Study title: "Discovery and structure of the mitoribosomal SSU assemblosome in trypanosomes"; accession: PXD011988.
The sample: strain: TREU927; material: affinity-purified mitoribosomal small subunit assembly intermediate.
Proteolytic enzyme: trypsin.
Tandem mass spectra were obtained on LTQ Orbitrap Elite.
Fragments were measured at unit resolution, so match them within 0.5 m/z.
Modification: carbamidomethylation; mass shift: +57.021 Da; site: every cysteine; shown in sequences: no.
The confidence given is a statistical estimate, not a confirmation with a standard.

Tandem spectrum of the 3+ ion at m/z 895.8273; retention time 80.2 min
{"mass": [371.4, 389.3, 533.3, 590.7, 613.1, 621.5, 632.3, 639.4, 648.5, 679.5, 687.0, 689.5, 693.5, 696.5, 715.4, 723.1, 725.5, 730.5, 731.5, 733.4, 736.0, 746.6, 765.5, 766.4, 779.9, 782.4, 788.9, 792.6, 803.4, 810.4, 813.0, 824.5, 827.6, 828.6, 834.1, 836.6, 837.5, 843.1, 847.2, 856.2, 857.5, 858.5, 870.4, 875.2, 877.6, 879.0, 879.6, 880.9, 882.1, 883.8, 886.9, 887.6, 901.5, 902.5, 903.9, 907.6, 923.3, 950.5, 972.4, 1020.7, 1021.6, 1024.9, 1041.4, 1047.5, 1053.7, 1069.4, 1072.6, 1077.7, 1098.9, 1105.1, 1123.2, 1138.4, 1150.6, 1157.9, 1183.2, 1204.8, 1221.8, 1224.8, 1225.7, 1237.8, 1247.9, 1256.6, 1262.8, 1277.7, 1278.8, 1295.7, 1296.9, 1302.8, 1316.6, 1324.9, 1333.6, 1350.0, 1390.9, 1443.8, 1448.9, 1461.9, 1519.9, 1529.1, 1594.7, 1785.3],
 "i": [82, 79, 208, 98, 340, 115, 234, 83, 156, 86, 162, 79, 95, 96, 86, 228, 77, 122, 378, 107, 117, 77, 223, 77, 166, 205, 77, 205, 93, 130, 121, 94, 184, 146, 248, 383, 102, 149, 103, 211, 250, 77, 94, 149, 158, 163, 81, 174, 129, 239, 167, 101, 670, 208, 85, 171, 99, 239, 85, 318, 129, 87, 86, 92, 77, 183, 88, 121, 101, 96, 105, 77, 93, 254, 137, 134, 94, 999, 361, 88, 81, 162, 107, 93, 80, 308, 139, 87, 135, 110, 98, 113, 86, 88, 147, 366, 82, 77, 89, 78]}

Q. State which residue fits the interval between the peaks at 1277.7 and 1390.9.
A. That is a gap of 113.2, so it matches leucine or isoleucine (L/I) (residue mass 113.1).

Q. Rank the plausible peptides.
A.
- EKLPVYTDFALIAPLLPATVCPTR (prob. 99%)

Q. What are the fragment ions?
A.
371.4 b3
533.3 y4
613.1 y11++
632.3 y5
639.4 b11++ or y12-H2O++
648.5 y12++
687.0 b12-H2O++
730.5 b6
731.5 b13++
733.4 y6
779.9 b14++
827.6 b15-H2O++
836.6 b15++
901.5 y8
902.5 y8 13C
1224.8 y11
1225.7 y11 13C
1277.7 b11
1295.7 y12
1296.9 y12 13C
1390.9 b12
1461.9 b13

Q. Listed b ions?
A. b3, b6, b11, b12, b13, b14 and b15.

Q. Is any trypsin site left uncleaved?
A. Yes, 1; the enzyme did not cut after K2.

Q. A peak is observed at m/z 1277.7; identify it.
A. Ion: b11. m/z: 1277.7. Corresponds to the first 11 residues (EKLPVYTDFAL), charge 1+.

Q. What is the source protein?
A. Uncharacterized protein (Tb10.70.6170, Q38C69), residues 172 to 195.